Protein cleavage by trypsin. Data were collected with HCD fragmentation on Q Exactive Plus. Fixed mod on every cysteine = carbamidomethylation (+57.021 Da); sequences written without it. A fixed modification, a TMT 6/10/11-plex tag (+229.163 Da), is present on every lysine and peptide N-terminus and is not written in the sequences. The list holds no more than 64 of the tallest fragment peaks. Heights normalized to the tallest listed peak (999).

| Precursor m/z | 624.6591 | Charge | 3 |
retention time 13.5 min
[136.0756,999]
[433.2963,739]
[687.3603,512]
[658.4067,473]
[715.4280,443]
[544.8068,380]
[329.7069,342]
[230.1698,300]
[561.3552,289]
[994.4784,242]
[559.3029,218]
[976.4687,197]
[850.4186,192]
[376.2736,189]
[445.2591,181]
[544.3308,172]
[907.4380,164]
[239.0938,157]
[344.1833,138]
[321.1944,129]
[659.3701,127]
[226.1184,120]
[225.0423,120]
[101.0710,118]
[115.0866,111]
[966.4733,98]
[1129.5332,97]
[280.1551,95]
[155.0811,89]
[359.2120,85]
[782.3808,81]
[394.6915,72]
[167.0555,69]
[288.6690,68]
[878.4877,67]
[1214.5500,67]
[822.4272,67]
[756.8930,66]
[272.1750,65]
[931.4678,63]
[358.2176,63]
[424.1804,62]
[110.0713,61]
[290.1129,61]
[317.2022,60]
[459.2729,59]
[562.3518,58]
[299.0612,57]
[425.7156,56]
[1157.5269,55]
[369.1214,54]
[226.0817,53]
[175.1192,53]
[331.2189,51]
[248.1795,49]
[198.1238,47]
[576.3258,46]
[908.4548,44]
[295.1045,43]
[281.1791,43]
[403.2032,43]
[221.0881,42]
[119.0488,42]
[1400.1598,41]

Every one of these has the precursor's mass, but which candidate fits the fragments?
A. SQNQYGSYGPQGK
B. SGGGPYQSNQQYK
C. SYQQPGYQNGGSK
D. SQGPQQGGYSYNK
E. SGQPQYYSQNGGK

Candidate A. Matched b and y ions by option: 18 for A, 2 for B, 2 for C, 3 for D and 3 for E.

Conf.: very strong
Marked peaks:
376.2736: y1
433.2963: y2
561.3552: y3
281.1791: y3++
658.4067: y4
329.7069: y4++
715.4280: y5
358.2176: y5++
878.4877: y6
317.2022: b1
445.2591: b2
559.3029: b3
687.3603: b4
850.4186: b5
907.4380: b6
994.4784: b7
1157.5269: b8
1214.5500: b9
544.3308: y3-NH3
321.1944: y4-NH3++
976.4687: b7-H2O
659.3701: a4
822.4272: a5
155.0811: int(GP)
198.1238: int(PQ-CO)
226.1184: int(PQ)
101.0710: immonium Q
136.0756: immonium Y
230.1698: tag ion